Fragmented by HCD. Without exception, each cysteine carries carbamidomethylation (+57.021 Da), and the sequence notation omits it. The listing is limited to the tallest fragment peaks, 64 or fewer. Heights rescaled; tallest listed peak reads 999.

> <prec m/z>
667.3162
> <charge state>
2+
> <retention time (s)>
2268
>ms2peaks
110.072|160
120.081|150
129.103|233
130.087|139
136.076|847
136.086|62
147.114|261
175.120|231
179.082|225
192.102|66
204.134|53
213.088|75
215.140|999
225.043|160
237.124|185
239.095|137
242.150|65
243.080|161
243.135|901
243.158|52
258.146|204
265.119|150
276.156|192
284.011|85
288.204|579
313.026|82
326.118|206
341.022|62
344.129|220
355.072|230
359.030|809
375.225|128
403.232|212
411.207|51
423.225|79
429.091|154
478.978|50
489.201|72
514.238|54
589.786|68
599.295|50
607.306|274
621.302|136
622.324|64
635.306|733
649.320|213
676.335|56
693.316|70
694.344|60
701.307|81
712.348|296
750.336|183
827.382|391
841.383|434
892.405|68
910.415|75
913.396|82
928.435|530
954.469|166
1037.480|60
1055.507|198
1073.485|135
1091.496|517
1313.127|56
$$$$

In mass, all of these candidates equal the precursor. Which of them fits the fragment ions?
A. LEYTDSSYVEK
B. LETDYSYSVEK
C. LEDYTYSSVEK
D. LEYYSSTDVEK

LEYTDSSYVEK, option A. Matching b and y ions: 8 for A, 6 for B, 6 for C and 6 for D.

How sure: confident, 99%
Annotation: 147.114 (y1); 276.156 (y2); 375.225 (y3); 712.348 (y6); 827.382 (y7); 928.435 (y8); 1091.496 (y9); 243.135 (b2); 129.103 (y1-H2O); 130.087 (y1-NH3); 258.146 (y2-H2O); 607.306 (y5-H2O); 694.344 (y6-H2O); 910.415 (y8-H2O); 1073.485 (y9-H2O); 215.140 (a2); 237.124 (int(YT-CO)); 265.119 (int(YT)); 136.076 (Y immonium)